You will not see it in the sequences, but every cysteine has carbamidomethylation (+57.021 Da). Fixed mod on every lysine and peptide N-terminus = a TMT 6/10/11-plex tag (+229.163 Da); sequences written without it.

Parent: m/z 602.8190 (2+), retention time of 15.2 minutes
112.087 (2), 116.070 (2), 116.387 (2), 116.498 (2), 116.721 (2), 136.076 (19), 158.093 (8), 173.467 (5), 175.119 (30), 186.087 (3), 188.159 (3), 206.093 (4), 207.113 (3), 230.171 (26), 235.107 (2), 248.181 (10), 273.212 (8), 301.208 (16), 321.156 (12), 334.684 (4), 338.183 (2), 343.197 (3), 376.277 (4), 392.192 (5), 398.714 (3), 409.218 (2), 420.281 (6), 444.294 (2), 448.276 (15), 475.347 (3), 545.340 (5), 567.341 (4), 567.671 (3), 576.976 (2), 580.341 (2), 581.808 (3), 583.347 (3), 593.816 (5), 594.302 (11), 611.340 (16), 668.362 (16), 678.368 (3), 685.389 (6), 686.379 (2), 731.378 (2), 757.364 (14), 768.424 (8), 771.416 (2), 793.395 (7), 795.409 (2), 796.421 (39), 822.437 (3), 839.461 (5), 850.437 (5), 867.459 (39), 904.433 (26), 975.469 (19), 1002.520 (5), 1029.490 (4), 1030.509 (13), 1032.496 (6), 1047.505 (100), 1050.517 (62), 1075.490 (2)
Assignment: AFYGQAYR 99%
Modifications: only the fixed ones
Mass error: -0.4 ppm
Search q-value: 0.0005
Protein match: Uncharacterized protein (CHLRE_07g321400v5, A0A2K3DJ22)
Residues: 1452-1459
Taxon: Chlamydomonas reinhardtii
Precursor neutral mass: 1203.623 Da
Order not fixed by the main ion series: none
Fragment ions:
112.087 2 imm. R-NH3
116.070 2 ?
116.387 2 ?
116.498 2 ?
116.721 2 ?
136.076 19 imm. Y
158.093 8 y(1)-NH3
173.467 5 ?
175.119 30 y(1)
186.087 3 int GQ
188.159 3 ?
206.093 4 ?
207.113 3 int AY-CO
230.171 26 whole tag
235.107 2 int AY
248.181 10 ?
273.212 8 a(1)
301.208 16 b(1)
321.156 12 y(2)-NH3
334.684 4 ?
338.183 2 y(2)
343.197 3 ?
376.277 4 ?
392.192 5 y(3)-NH3
398.714 3 ?
409.218 2 y(3)
420.281 6 a(2)
444.294 2 ?
448.276 15 b(2)
475.347 3 ?
545.340 5 ?
567.341 4 ?
567.671 3 ?
576.976 2 ?
580.341 2 ?
581.808 3 ?
583.347 3 a(3)
593.816 5 precursor-H2O++
594.302 11 y(5)
611.340 16 b(3)
668.362 16 b(4)
678.368 3 ?
685.389 6 ?
686.379 2 ?
731.378 2 ?
757.364 14 y(6)
768.424 8 a(5)
771.416 2 ?
793.395 7 ?
795.409 2 ?
796.421 39 b(5)
822.437 3 ?
839.461 5 a(6)
850.437 5 b(6)-NH3
867.459 39 b(6)
904.433 26 y(7)
975.469 19 ?
1002.520 5 ?
1029.490 4 ?
1030.509 13 ?
1032.496 6 ?
1047.505 100 ?
1050.517 62 ?
1075.490 2 ?

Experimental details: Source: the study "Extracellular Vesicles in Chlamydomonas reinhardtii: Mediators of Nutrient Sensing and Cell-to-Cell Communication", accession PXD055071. Derived from Chlamydomonas reinhardtii. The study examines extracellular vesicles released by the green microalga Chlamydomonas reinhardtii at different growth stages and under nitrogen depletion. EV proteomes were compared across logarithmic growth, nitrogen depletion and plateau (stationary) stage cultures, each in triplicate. Sample conditions: material: extracellular vesicles from culture medium. Cleaved with trypsin. MS/MS on Orbitrap Fusion, fragmentation by HCD.